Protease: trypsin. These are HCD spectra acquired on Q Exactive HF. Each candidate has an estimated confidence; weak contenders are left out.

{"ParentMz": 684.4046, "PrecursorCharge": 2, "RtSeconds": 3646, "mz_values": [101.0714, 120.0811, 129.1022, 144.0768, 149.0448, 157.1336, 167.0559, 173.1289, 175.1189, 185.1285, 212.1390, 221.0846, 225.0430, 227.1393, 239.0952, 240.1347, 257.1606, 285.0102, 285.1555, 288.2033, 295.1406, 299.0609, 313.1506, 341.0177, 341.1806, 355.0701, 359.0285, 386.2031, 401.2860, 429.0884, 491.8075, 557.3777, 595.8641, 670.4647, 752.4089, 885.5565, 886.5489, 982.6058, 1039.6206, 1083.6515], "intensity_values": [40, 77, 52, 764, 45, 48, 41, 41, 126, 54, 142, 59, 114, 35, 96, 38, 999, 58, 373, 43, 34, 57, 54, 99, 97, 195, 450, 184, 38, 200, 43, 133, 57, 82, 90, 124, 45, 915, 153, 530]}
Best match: (cam)-VQTPTLALVVNR, 0.35
Observed mass: 1366.795 Da
Peak labels: 101.0714: imm. Q, 129.1022: a_1, 157.1336: internal LA-CO, 175.1189: y_1, 185.1285: internal LA, 257.1606: a_2, 285.1555: b_2, 386.2031: b_3, 491.8075: y_9²⁺, 885.5565: y_8, 982.6058: y_9, 1083.6515: y_10